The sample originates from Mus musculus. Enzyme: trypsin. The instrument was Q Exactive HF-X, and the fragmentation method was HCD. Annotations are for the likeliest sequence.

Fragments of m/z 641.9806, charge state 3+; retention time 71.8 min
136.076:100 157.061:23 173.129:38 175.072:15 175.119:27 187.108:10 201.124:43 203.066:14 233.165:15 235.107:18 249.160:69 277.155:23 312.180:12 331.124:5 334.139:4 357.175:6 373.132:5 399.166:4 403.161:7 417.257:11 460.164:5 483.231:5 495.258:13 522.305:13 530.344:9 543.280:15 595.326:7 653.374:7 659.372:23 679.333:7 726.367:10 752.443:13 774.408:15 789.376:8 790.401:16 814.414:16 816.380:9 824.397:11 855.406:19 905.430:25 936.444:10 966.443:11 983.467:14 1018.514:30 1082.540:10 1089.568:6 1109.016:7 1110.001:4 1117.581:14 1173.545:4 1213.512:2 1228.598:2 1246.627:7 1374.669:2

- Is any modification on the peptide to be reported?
  No reportable modification.

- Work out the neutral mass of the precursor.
  In daltons, 1922.920, from (m/z − 1.00728) × 3.

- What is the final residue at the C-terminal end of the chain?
  R, arginine.

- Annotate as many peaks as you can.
  175.119 -> y1, 522.305 -> y4, 790.401 -> y6, 905.430 -> y7, 1018.514 -> y8, 1117.581 -> y9, 1246.627 -> y10, 1374.669 -> y11, 824.397 -> y14^2+, 277.155 -> b2, 679.333 -> y11-17^2+, 249.160 -> a2, 175.072 -> internal SD-28, 203.066 -> internal SD, 235.107 -> internal YA, 331.124 -> internal SDQ, 357.175 -> internal QEV, 460.164 -> internal SDQE, 136.076 -> Y immonium

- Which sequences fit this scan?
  {"LYASDQEVLDMHSFLR": "confident"}

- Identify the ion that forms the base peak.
  The identity of the m/z 136.076 peak is Y immonium: the immonium ion of tyrosine.